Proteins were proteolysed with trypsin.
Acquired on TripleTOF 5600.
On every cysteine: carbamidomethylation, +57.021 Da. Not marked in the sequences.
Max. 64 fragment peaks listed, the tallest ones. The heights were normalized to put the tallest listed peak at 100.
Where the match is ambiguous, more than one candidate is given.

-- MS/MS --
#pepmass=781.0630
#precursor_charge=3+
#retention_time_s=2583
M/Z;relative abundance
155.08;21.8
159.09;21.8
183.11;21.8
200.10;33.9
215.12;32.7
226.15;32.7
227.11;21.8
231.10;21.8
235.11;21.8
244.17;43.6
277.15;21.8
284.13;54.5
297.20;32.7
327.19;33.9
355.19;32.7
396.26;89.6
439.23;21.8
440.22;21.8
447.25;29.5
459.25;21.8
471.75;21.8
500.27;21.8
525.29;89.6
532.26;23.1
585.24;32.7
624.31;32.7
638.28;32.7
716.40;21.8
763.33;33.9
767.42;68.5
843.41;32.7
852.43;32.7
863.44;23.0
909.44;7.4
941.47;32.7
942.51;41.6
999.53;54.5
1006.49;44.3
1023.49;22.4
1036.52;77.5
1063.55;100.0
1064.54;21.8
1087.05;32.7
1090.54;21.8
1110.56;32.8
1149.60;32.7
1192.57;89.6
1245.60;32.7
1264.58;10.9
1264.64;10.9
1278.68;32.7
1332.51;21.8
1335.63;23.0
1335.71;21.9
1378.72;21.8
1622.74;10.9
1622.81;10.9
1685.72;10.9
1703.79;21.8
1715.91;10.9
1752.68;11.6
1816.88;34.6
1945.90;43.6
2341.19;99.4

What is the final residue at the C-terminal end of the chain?
That is lysine (K).

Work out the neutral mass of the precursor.
2340.167 Da, from (m/z − 1.00728) × 3.

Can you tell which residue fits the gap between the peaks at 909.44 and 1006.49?
A difference of 97.05 is observed; it matches proline (P), residue mass 97.05.

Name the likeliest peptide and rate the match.
APKVEIEGPDIEGPEGGFKM[Oxidation]PK, very strong, 99%

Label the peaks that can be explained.
226.15 -> y2-H2O; 244.17 -> y2; 297.20 -> b3; 396.26 -> b4; 500.27 -> y10-CH4SO++; 532.26 -> y10++; 767.42 -> b7; 843.41 -> y16-H2O++; 909.44 -> y8; 942.51 -> y9-CH4SO; 999.53 -> y10-CH4SO; 1006.49 -> y9; 1036.52 -> b10; 1087.05 -> y20++; 1149.60 -> b11; 1192.57 -> y11; 1278.68 -> b12; 1703.79 -> y16; 1816.88 -> y17; 1945.90 -> y18; 2341.19 -> prec

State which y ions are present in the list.
y2, y8, y9, y10, y11, y16, y17, y18 and y20.

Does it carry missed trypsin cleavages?
missed=2; after K3 and K19.

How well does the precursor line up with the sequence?
Theoretical m/z 781.0630; mass error 0.0 ppm.

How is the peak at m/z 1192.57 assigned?
m/z 1192.57 corresponds to y11, i.e. the last 11 residues (EGPEGGFKMPK), charge 1+.